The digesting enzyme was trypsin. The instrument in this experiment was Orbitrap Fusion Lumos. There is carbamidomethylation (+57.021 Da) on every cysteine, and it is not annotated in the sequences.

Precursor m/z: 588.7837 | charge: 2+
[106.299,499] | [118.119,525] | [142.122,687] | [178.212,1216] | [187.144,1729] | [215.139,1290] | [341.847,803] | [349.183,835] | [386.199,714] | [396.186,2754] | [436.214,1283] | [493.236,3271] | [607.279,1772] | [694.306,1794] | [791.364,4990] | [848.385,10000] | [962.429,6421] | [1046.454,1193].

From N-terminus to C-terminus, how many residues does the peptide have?
It has 12 residues.

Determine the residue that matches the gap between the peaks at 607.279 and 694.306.
A residue mass of 87.032, that of serine (S), matches the observed gap of 87.027.

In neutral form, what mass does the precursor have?
Result 1175.553 Da; calc: (m/z − 1.00728) × 2.

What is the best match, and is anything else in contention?
LTNGPSNGSSSR
ID confidence: 0.99

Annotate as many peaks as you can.
a2 187.144, b2 215.139, y3 349.183, b4 386.199, y8++ 396.186, y4 436.214, y5 493.236, y6 607.279, y7 694.306, y8 791.364, y9 848.385, y10 962.429, y11-NH3 1046.454

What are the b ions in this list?
b2 and b4.